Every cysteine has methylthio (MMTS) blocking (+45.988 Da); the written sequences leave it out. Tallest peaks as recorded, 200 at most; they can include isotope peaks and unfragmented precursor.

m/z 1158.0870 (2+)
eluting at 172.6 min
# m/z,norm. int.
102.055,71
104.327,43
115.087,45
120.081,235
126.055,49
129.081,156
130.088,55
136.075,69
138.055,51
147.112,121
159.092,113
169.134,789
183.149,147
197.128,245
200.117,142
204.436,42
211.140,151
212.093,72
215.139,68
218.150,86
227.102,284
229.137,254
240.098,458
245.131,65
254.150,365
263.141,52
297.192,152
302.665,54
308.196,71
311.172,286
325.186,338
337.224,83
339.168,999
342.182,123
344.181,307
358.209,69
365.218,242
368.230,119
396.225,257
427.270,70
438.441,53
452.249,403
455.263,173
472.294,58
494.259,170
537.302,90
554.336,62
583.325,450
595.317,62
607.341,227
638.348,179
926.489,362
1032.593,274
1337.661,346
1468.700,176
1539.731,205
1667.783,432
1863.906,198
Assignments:
- 339.168: b3
- 169.134: internal-PV-CO
- 240.098: b2
- 1667.783: y15
- 452.249: b4
- 254.150: internal-PVG
- 1337.661: y11
- 325.186: internal-PVGA
- 311.172: a3
- 396.225: internal-PVGAA
- 197.128: internal-PV
- 365.218: y3
- 120.081: immonium F
- 607.341: y5
- 1539.731: y13
- 1863.906: y17
- 1468.700: y12
- 494.259: y4
- 147.112: y1
- 159.092: immonium W
- 218.150: y2
- 102.055: immonium E
- 130.088: y1-NH3
Top candidate: [-17.0265]-QQVLPVGAAMSDTWQILEFAK - confident, 99%
Modified residues: cyclisation to pyroglutamate on the N-terminus | Molecular formula: C106H163N25O31S | Calculated monoisotopic mass: 2314.1668 Da | Intensity explained: 60% | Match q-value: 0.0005 | Protein: Periplasmic nitrate reductase (napA, A8FLJ3) | Residues: 591-611

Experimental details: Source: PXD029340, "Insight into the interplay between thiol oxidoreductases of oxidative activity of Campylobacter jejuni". Source organism: Campylobacter jejuni subsp. jejuni 81116. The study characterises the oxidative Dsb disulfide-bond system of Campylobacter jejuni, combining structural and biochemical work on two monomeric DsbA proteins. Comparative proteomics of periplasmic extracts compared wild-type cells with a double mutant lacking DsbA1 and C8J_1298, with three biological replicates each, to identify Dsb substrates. Conditions of this sample: strain: 81116; genome: CP000814; material: cells; extract: periplasmic proteins (osmotic shock, TCA precipitation); medium: BHI with 5% fetal bovine serum; time: 16-18 h; setting: microaerobic, 37 °C. The protein sample was treated with trypsin for digestion. Acquisition instrument: Q Exactive.